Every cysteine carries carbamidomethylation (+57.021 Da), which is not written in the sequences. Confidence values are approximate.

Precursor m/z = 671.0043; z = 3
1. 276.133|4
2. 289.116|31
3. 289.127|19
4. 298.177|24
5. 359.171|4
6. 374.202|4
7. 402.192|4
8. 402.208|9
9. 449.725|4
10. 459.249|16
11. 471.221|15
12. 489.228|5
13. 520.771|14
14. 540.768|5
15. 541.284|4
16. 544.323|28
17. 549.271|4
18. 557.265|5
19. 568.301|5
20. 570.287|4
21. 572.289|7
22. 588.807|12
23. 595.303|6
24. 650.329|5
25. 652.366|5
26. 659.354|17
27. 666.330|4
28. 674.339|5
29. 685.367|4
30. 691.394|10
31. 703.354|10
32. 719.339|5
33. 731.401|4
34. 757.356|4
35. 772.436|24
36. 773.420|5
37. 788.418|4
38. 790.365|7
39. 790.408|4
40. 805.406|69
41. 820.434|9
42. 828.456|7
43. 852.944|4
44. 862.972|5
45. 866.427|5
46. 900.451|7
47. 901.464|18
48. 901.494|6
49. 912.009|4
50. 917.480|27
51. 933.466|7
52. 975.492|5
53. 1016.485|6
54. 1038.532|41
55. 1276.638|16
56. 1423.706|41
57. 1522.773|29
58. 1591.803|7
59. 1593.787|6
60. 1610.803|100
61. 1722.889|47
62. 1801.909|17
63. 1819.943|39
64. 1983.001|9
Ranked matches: {"[Formyl]-YPLSVFTHHELDAQVAR": "medium, 80%"}
Observed mass: 2009.991 Da
Fragment annotation: 289.116 b2; 298.177 PLS internal; 374.202 a3; 402.208 b3; 471.221 b4-18; 489.228 b4; 544.323 y5; 570.287 b5-18; 659.354 y6; 703.354 y12-18^2+; 772.436 y7; 805.406 y14^2+; 852.944 y15-18^2+; 901.464 y8; 1038.532 y9; 1276.638 y11; 1423.706 y12; 1522.773 y13; 1591.803 y14-18; 1722.889 y15; 1801.909 y16-18; 1819.943 y16

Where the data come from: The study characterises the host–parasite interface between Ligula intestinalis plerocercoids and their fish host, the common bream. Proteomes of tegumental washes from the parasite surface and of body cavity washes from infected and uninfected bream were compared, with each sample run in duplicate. Experimental condition: extract: PBS wash with protease inhibitors. The peptides result from digestion with trypsin. The spectra were recorded on timsTOF Pro.